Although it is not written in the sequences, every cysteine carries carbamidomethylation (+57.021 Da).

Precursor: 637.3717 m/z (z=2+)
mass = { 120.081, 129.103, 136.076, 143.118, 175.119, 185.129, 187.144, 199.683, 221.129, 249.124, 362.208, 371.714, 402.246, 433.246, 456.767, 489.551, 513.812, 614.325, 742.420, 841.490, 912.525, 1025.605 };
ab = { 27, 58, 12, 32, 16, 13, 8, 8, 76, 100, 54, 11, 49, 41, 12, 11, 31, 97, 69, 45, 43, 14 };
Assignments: 175.119: y1 +R | 402.246: y4 +GVA | 614.325: y6 +PD | 742.420: y7 +K | 371.714: y7(2+) | 841.490: y8 +V | 912.525: y9 +A | 456.767: y9(2+) | 1025.605: y10 +L | 249.124: b2 +TF | 362.208: b3 +L | 433.246: b4 +A | 221.129: a2 | 185.129: internal LA | 120.081: immonium F
Putative peptide: TFLAVKPDGVAR
Est. probability: 99%
Alternatives: nothing close
PTMs: none; Molecular formula: C58H96N16O16; Theoretical neutral mass: 1272.7190 Da; Share of listed intensity explained: 81%; Cleavages seen: 7 of 11; Source protein: Nucleoside diphosphate kinase, cytosolic (ndkC-1, P22887); Position in protein: 11-22; Organism: Dictyostelium discoideum

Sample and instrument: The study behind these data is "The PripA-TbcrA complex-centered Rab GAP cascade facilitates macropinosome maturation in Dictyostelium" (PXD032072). The material is from Dictyostelium discoideum. Digestion enzyme: trypsin. Note that the data were acquired on Q Exactive with HCD fragmentation.